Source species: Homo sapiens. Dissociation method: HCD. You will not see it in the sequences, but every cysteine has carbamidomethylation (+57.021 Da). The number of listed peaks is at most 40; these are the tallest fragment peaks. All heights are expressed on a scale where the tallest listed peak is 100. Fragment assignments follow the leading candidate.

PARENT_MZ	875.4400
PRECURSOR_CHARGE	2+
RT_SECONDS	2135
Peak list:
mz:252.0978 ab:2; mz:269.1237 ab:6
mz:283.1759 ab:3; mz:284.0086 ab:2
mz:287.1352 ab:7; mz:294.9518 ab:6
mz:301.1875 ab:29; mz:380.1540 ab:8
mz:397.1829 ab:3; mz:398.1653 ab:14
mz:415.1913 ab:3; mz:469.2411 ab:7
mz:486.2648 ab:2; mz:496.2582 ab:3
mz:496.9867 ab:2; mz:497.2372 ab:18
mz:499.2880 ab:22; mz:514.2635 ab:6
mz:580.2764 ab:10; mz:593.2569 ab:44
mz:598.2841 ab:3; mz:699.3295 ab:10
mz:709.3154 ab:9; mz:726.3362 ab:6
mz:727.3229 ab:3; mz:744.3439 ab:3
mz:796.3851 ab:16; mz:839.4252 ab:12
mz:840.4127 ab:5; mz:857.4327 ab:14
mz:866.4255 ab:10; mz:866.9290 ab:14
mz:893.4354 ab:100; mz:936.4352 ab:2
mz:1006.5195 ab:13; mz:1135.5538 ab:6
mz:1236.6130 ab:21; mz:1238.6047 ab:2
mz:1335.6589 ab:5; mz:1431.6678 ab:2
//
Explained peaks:
- b3-H2O, 269.1237
- y3-H2O, 283.1759
- b3, 287.1352
- y3, 301.1875
- b4-H2O, 397.1829
- b4-NH3, 398.1653
- b4, 415.1913
- a5, 486.2648
- b5-H2O, 496.2582
- b5-NH3, 497.2372
- b5, 514.2635
- internal PPGPED, 593.2569
- b6-NH3, 598.2841
- y7, 699.3295
- b7-H2O, 726.3362
- b7-NH3, 727.3229
- b7, 744.3439
- y8, 796.3851
- b8-H2O, 839.4252
- b8-NH3, 840.4127
- b8, 857.4327
- p-H2O^2, 866.4255
- p-NH3^2, 866.9290
- y9, 893.4354
- y10, 1006.5195
- y11, 1135.5538
- y12, 1236.6130
- y13, 1335.6589
- b14-H2O, 1431.6678
Hits:
* QGTQVTELPPGPEDPGK (firm, 99%)
Mods: none
Monoisotopic mass: 1748.8581 Da
Error: +4.2 ppm
Explained intensity: 84%
Bond coverage: 9 of 16
Protein's organism: Homo sapiens
Residues the ladder does not order: Q1-T3, G11-D14, P15-K17